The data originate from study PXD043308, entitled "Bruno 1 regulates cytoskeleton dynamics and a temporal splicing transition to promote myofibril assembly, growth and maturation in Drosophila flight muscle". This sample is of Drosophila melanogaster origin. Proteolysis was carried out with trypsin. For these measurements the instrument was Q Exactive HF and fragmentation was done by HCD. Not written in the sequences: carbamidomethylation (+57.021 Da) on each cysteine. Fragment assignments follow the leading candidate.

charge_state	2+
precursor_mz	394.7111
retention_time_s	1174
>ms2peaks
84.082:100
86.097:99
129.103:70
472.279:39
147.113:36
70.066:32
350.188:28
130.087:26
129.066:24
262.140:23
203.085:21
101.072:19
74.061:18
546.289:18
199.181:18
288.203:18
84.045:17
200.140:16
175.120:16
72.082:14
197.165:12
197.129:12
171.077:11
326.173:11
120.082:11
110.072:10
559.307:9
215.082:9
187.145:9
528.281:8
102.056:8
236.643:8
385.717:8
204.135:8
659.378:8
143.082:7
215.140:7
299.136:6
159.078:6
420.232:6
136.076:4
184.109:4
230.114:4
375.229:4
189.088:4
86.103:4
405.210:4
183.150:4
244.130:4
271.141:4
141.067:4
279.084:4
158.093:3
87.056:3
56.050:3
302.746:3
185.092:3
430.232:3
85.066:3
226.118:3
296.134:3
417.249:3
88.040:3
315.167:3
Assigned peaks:
70.066  P immonium
74.061  T immonium
84.082  K-17 immonium
86.097  L/I immonium
88.040  D immonium
101.072  a2
129.066  b2
129.103  y1-18
130.087  y1-17
147.113  y1
230.114  b3
236.643  y4^2
244.130  y2-18
262.140  y2
299.136  b4-18
326.173  internal PLD
350.188  y7-18^2
375.229  y3
472.279  y4
559.307  y5
Sequences that fit:
#1 AGTSPLDK (prob. 0.99)
PTMs: none
Molecular formula: C33H57N9O13
Calculated mass: 787.4076 Da
Share of listed intensity explained: 62%
Cleavages seen: 6 of 7
Organism: Drosophila melanogaster
Observed mass: 787.408 Da
Order not fixed by the main ion series: A1-G2